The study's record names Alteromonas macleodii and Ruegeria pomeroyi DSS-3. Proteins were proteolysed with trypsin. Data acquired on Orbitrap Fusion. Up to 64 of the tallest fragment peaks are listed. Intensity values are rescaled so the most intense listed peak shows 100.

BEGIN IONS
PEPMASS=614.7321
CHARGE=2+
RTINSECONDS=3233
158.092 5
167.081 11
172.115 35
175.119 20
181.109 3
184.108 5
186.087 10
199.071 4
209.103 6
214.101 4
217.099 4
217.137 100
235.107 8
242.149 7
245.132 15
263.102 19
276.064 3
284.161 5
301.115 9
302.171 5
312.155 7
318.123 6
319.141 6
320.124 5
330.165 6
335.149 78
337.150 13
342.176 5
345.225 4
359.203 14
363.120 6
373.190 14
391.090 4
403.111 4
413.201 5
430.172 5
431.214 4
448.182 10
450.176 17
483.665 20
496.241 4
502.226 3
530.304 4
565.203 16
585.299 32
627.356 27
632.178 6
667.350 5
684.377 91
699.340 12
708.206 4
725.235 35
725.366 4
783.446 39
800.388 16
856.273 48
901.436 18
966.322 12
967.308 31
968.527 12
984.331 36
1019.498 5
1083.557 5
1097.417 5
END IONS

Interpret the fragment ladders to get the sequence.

The precursor ion (m/z 614.7321, charge 2+) has a neutral mass of 1227.450 Da.

From the C-terminus, the y series, with water plus one proton (19.018) as its origin:
y1 175.119: +156.101 = R
y2 335.149: +160.030 = C(+57.02)
y3 450.176: +115.027 = D
y4 565.203: +115.027 = D
y5 725.235: +160.032 = C(+57.02)
y6 856.273: +131.038 = M
y7 984.331: +128.058 = Q
y8 1097.417: +113.086 = L/I
Gap from the last y ion to MH+: 131.04 = M

b series | from N-terminus | start H+ (1.007):
b2 245.132: +244.125 = a gap that could be F + P, or L/I + M
b3 373.190: +128.058 = Q

Record: peptide MIQMC[Carbamidomethyl]DDC[Carbamidomethyl]R, matched; mass 1227.450 Da, calculated. The ladders do not distinguish L from I.

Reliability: high, 99%
Peaks accounted for: {"y_1 +R": 175.119, "y_2 +C[Carbamidomethyl]": 335.149, "y_3 +D": 450.176, "y_4 +D": 565.203, "y_5 +C[Carbamidomethyl]": 725.235, "y_5++": 363.120, "y_6 +M": 856.273, "y_7 +Q": 984.331, "y_8 +I": 1097.417, "b_2 +MI": 245.132, "b_3 +Q": 373.190, "y_1-NH3": 158.092, "y_2-NH3": 318.123, "y_5-NH3": 708.206, "y_7-H2O": 966.322, "y_7-NH3": 967.308, "y_7-H2O++": 483.665, "a_2": 217.137, "IQ internal": 242.149, "C[Carbamidomethyl]D internal": 276.064, "C[Carbamidomethyl]DD internal": 391.090}